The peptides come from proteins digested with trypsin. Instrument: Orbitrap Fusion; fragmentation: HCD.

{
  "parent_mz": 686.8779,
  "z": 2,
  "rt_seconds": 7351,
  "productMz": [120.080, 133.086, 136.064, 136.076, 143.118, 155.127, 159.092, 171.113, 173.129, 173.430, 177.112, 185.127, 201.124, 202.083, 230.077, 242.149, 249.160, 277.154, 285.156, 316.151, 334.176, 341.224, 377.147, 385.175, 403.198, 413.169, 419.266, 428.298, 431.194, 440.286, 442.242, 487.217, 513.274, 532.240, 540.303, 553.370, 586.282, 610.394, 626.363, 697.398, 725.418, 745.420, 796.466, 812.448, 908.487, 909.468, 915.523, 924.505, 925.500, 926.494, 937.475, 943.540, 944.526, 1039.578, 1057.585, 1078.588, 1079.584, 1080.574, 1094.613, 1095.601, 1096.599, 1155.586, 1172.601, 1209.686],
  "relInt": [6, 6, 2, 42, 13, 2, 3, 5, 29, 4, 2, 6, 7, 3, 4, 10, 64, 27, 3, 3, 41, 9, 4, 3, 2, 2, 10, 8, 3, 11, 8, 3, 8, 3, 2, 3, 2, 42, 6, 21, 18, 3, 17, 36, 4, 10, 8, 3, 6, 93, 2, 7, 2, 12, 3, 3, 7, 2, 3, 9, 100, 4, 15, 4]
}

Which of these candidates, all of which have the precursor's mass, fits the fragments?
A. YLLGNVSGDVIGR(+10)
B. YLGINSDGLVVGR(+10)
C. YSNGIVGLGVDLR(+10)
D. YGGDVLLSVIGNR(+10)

B, which is YLGINSDGLVVGR(+10). Matched ions (b and y): 7 for A, 13 for B, 2 for C and 2 for D.

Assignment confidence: 99%
Explained peaks:
* 185.127 = y1 +R(+10)
* 242.149 = y2 +G
* 440.286 = y4 +VV
* 553.370 = y5 +L
* 610.394 = y6 +G
* 725.418 = y7 +D
* 812.448 = y8 +S
* 926.494 = y9 +N
* 1039.578 = y10 +I
* 1096.599 = y11 +G
* 1209.686 = y12 +L
* 277.154 = b2 +YL
* 334.176 = b3 +G
* 908.487 = y9-H2O
* 909.468 = y9-NH3
* 1078.588 = y11-H2O
* 249.160 = a2
* 143.118 = int(LG-CO)
* 171.113 = int(LG)
* 202.083 = int(NS)
* 285.156 = int(GIN)
* 136.076 = imm. Y